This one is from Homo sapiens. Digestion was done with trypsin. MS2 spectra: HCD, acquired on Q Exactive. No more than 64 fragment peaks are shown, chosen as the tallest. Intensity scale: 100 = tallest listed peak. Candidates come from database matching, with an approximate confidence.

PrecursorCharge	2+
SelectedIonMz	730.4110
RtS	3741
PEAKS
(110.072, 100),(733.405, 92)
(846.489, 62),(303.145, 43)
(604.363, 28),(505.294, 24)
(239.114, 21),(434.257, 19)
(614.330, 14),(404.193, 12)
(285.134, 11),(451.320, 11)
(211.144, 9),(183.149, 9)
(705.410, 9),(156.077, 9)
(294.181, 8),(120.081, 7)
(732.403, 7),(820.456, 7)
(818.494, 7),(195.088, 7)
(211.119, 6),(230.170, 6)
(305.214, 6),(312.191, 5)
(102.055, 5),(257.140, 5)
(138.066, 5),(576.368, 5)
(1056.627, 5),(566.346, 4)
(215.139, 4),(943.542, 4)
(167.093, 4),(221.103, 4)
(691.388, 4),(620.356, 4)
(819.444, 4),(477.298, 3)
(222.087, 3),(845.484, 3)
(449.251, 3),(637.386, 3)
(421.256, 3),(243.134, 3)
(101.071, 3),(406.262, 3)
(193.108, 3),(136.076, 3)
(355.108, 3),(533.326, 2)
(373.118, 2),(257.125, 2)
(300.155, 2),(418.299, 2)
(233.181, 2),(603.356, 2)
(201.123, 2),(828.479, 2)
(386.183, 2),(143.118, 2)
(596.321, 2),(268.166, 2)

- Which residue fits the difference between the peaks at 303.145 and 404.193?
  Gap of 101.048 observed, consistent with residue mass 101.048 for threonine (T).

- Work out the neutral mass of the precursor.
  A neutral mass of 1458.807 Da follows from (m/z − 1.00728) × 2.

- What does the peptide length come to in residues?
  Residues: 10.

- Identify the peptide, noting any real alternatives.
  1. [+304.2071]-EAVELPLTHF | 99%

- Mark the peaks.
  y2 = 303.145, y3 = 404.193, y5 = 614.330, b1 = 434.257, b2 = 505.294, b3 = 604.363, b4 = 733.405, b5 = 846.489, b6 = 943.542, b7 = 1056.627, y2-H2O = 285.134, y3-H2O = 386.183, y5-H2O = 596.321, b5-H2O = 828.479, a1 = 406.262, a2 = 477.298, a3 = 576.368, a4 = 705.410, a5 = 818.494, int. LP-CO = 183.149, int. TH-CO = 211.119, int. LP = 211.144, int. LT = 215.139, int. TH-H2O = 221.103, int. TH = 239.114, int. EL = 243.134, int. PLT-H2O = 294.181, int. AVE = 300.155, int. PLT = 312.191, int. PLTH = 449.251, immonium E = 102.055, immonium H = 110.072, immonium F = 120.081, whole tag = 305.214

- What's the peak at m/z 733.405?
  m/z 733.405 is identified as b4, representing the first 4 residues (EAVE), charge 1+.

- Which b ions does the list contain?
  b1, b2, b3, b4, b5, b6 and b7.

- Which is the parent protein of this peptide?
  26S proteasome regulatory subunit 6B (PSMC4, P43686), residues 179 to 188.